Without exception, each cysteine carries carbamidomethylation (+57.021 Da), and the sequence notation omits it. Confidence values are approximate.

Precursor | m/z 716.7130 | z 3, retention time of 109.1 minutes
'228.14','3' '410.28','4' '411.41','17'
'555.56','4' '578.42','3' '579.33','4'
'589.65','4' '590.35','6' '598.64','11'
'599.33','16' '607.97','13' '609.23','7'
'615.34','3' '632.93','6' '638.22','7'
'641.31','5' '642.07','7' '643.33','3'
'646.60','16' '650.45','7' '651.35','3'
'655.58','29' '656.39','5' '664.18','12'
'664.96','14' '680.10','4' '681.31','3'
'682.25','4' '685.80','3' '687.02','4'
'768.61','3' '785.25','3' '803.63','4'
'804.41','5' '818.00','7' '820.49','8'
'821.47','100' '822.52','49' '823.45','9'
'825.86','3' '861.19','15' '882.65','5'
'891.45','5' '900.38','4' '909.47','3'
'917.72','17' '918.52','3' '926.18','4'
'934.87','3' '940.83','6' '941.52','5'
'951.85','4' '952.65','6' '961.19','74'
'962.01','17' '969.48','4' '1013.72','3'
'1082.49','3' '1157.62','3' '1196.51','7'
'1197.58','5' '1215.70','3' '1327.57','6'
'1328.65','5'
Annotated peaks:
  609.23 y5
  821.47 y7
  411.41 y7²⁺
  861.19 y16²⁺
  917.72 y17²⁺
  961.19 y18²⁺
  228.14 b2
  607.97 b12²⁺
  1327.57 b13
  664.18 b13²⁺
  804.41 y7-NH3
  1196.51 b12-H2O
  598.64 b12-H2O²⁺
  822.52 y7 iso1
  1197.58 b12-H2O iso1
  1328.65 b13 iso1
ID: NLSLSGHVGFDSLPDQLVNK(+8.01)
Confidence: 0.90
Competing matches: nothing close
Mods: a heavy SILAC label on K20
Monoisotopic mass: 2147.1102 Da
Precursor error: +3.2 ppm
Share of listed intensity explained: 55%
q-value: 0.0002
From protein: Septin-11 (SEPTIN11, Q9NVA2)
Position in protein: 15-34
Species: Homo sapiens
Observed mass: 2147.117 Da
Order not shown by the fragments: N1-L2, S5-S12, P14-D15, Q16-K20

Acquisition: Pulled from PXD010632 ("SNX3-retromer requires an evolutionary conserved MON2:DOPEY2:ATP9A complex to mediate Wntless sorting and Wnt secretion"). The sample derives from Homo sapiens. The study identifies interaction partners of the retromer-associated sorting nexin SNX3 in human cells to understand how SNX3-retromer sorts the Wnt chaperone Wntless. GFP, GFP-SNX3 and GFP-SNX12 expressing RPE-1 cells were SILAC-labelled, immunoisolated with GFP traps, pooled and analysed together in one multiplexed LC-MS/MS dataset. Experimental condition: strain: RPE-1; material: cell lysate; extract: GFP nanotrap immunoprecipitation; silac channels: GFP (light), GFP-SNX3 (medium), GFP-SNX12 (heavy). The peptides result from digestion with trypsin. Run on LTQ Orbitrap Velos, fragmented with CID. Fragment tolerance: 0.5 m/z.